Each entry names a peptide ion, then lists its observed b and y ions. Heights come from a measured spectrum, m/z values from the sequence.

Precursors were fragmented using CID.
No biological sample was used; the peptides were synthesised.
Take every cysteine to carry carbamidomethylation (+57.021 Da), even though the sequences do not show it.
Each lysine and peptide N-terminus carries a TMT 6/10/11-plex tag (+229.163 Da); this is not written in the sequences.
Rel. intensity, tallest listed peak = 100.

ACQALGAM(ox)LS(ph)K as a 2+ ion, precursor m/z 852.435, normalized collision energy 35
(376.276,2%) [y1] (660.334,1%) [b4] (773.418,4%) [b5] (803.394,100%) [y4] (830.439,2%) [b6]

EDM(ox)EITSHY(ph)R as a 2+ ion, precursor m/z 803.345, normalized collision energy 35
(359.213,19%) [b1] (418.149,9%) [y2] (428.689,1%) [y6^2] (474.240,100%) [b2] (555.208,9%) [y3] (566.728,2%) [y8^2] (594.774,6%) [b8^2] (621.275,7%) [b3] (624.242,13%) [y9^2] (642.240,24%) [y4]
(716.289,16%) [b9^2] (743.287,40%) [y5] (750.318,50%) [b4] (856.371,27%) [y6] (863.402,23%) [b5] (964.449,12%) [b6] (985.414,8%) [y7] (1051.482,4%) [b7] (1132.449,57%) [y8] (1188.540,5%) [b8]
(1247.476,13%) [y9] (1431.570,11%) [b9]

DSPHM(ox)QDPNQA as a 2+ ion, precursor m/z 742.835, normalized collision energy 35
(345.197,14%) [b1] (429.209,28%) [y4] (432.229,7%) [b2] (471.221,4%) [b6^2] (478.698,1%) [y8^2] (527.225,4%) [y9^2] (528.734,14%) [b7^2] (529.282,1%) [b3] (544.236,9%) [y5] (634.282,28%) [b9^2]
(666.341,46%) [b4] (672.295,12%) [y6] (698.312,100%) [b10^2] (813.376,11%) [b5] (819.330,7%) [y7] (941.435,16%) [b6] (956.389,5%) [y8] (1053.442,4%) [y9] (1056.462,62%) [b7] (1140.474,12%) [y10]
(1267.557,3%) [b9]

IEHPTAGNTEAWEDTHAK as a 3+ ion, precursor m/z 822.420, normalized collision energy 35
(292.690,4%) [y3^2] (343.254,8%) [b1] (353.708,1%) [b4^2] (376.276,30%) [y1] (400.727,4%) [y5^2] (404.232,2%) [b5^2] (447.313,28%) [y2] (465.248,4%) [y6^2] (472.297,11%) [b2] (525.282,4%) [b8^2]
(558.288,5%) [y7^2] (575.806,7%) [b9^2] (584.372,17%) [y3] (593.806,7%) [y8^2] (609.356,22%) [b3] (640.328,15%) [b10^2] (658.328,3%) [y9^2] (675.846,20%) [b11^2] (685.419,21%) [y4] (706.409,3%) [b4]
(708.852,5%) [y10^2] (765.873,4%) [y11^2] (768.886,14%) [b12^2] (794.384,100%) [y12^2] (800.446,23%) [y5] (807.456,23%) [b5] (829.902,2%) [y13^2] (833.407,8%) [b13^2] (878.493,2%) [b6] (880.426,6%) [y14^2]
(890.921,5%) [b14^2] (928.952,17%) [y15^2] (929.489,26%) [y6] (935.515,3%) [b7] (941.444,9%) [b15^2] (997.482,9%) [y16^2] (1009.974,5%) [b16^2] (1045.492,16%) [b17^2] (1049.558,6%) [b8] (1062.003,4%) [y17^2]
(1115.568,12%) [y7] (1150.605,2%) [b9] (1186.605,6%) [y8] (1279.648,3%) [b10] (1350.685,3%) [b11] (1416.696,1%) [y10]

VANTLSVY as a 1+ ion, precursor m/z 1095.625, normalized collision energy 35
(329.239,3%) [b1] (400.276,5%) [b2] (514.319,14%) [b3] (615.366,23%) [b4] (728.450,45%) [b5] (767.393,1%) [y7] (815.482,68%) [b6] (914.551,100%) [b7]

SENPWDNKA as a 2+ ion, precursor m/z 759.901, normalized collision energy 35
(317.202,6%) [b1] (446.245,22%) [b2] (447.313,8%) [y2] (560.288,35%) [b3] (561.356,100%) [y3] (657.341,5%) [b4] (676.383,9%) [y4] (715.377,20%) [b8^2] (843.420,6%) [b5] (862.462,5%) [y5]
(958.447,97%) [b6] (959.515,81%) [y6] (1072.490,5%) [b7] (1073.558,21%) [y7] (1202.600,4%) [y8]